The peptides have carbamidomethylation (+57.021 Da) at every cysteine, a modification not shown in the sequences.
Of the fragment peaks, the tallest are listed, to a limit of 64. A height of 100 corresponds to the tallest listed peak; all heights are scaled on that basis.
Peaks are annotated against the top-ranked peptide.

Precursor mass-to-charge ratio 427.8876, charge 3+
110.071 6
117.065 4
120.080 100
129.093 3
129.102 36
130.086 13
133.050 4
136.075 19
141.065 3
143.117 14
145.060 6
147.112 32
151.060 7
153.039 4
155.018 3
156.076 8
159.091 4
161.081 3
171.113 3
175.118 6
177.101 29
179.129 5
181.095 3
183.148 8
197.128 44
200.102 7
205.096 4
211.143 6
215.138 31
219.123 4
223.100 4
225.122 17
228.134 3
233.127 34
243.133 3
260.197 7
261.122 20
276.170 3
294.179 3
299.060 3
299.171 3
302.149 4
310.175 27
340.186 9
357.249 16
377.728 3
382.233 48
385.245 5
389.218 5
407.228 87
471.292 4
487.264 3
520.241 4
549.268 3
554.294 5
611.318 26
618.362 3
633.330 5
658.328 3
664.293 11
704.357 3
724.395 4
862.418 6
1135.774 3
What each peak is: 147.11 (y1), 260.20 (y2), 357.25 (y3), 179.13 (y3++), 471.29 (y4), 618.36 (y5), 862.42 (y7), 145.06 (b2), 549.27 (b5), 664.29 (b6), 129.10 (y1-H2O), 130.09 (y1-NH3), 117.07 (a2), 520.24 (internal FKED), 120.08 (imm. F)
Candidate: SGFKEDFNPLK
Est. probability: 0.99
PTMs: none | Formula: C59H88N14O18 | Calculated monoisotopic mass: 1280.6401 Da | Measured neutral mass: 1280.641 Da | Stretches of unproven order: S1-G2, F3-K4

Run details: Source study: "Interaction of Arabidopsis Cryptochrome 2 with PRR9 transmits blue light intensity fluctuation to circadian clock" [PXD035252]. Source organism: Arabidopsis thaliana. Peptides were produced with trypsin as the protease. The instrument was Orbitrap Fusion Lumos, and the fragmentation method was HCD.